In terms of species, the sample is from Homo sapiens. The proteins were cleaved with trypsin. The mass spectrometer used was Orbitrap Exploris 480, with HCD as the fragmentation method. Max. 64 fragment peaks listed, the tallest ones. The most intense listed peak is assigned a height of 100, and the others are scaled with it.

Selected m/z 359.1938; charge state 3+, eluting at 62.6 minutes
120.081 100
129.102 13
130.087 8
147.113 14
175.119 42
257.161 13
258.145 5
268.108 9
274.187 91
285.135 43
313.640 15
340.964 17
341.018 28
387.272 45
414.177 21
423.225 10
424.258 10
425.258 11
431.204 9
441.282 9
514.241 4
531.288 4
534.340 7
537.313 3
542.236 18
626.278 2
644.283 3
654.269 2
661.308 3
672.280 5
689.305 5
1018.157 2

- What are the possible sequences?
  FHEQFIVR (99%)

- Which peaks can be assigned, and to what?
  {"120.081": "imm. F", "175.119": "y1", "257.161": "y2-NH3", "274.187": "y2", "285.135": "b2", "387.272": "y3", "414.177": "b3", "514.241": "a4", "534.340": "y4", "542.236": "b4", "661.308": "a5", "672.280": "b5-NH3", "689.305": "b5"}

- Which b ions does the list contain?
  b2, b3, b4 and b5.

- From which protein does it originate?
  Fragile X messenger ribonucleoprotein 1 (FMR1, Q06787), residues 219 to 226.

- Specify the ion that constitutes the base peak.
  The ion imm. F gives the peak at m/z 120.081; it corresponds to the immonium ion of phenylalanine.